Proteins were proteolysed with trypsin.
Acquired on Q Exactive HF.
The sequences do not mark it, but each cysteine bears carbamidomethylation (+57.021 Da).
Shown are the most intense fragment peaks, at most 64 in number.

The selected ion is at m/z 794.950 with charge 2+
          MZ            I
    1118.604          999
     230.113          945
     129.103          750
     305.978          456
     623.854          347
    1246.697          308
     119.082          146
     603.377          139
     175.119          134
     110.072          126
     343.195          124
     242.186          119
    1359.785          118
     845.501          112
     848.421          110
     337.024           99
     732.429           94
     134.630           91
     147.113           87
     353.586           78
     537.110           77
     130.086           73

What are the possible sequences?
1) TQLKGSELEITLTR (0.99)

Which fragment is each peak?
y1 (175.12); y5 (603.38); y6 (732.43); y7 (845.50); y10 (1118.60); y11 (1246.70); y11 2+ (623.85); y12 (1359.79); b2 (230.11); b3 (343.20); internal-LK (242.19)

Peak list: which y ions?
y1, y5, y6, y7, y10, y11 and y12.

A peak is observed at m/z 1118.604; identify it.
m/z 1118.604 is y10: the last 10 residues (GSELEITLTR), charge 1+.

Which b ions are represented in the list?
b2 and b3.